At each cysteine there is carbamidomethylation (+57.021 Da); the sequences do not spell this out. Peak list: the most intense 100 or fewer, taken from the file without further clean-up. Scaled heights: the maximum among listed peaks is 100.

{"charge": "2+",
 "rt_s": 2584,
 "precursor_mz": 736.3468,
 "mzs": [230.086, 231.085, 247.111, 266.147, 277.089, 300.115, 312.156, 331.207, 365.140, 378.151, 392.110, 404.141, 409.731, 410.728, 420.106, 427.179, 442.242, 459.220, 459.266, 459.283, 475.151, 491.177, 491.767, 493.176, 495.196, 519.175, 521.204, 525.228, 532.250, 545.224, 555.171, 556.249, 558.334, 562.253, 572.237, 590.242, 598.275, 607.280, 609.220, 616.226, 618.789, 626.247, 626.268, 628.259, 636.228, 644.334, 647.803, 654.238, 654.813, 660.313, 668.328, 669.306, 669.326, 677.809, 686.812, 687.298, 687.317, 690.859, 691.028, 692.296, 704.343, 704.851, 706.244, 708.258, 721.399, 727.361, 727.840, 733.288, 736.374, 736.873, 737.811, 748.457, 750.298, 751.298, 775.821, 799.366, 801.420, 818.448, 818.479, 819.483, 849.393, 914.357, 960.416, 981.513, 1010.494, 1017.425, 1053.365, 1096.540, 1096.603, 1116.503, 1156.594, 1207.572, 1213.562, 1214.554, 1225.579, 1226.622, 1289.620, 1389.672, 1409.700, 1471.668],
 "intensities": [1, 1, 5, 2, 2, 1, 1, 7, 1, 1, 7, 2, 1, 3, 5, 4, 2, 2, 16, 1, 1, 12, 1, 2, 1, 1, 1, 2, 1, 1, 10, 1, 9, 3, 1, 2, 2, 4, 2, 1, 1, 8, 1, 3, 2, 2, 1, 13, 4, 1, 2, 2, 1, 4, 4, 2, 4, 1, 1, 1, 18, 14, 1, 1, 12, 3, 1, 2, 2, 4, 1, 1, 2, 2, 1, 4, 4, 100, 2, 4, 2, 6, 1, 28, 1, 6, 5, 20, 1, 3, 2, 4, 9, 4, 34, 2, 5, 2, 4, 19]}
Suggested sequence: VM[Oxidation]EDYPYVQGVR (99%)
Chemical formula: C65H98N16O21S
Theoretical neutral mass: 1470.6813 Da
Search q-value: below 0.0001
Protein match: Alpha-2-macroglobulin-like (LOC115206172, A0A673Z9L2)
Order not shown by the fragments: G10-R12
Fragment assignments:
818.45,y7
1225.58,y10
981.51,y8
1096.54,y9
704.34,prec-64^2+
459.27,y4
704.85,prec-64^2+ isotope
654.24,b5
721.40,y6
491.18,b4
555.17,int M[Oxidation]EDY
558.33,y5
626.25,a5
392.11,int M[Oxidation]ED
331.21,y3
914.36,b7
247.11,b2
427.18,b4-64
1207.57,y10-18
677.81,y11-18^2+
801.42,y7-17
654.81,y11-64^2+
686.81,y11^2+
687.32,y11^2+ isotope
590.24,b5-64
442.24,y4-17
636.23,b5-18
733.29,b6-18
644.33,int PYVQGV
687.30,b6-64
727.84,prec-17^2+
312.16,b3-64
409.73,y7^2+

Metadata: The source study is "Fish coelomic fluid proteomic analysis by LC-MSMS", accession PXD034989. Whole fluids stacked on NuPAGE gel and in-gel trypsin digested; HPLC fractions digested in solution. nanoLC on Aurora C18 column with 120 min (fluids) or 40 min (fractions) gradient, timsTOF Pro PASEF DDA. Proteins were subjected to digestion with trypsin. Run on timsTOF Pro.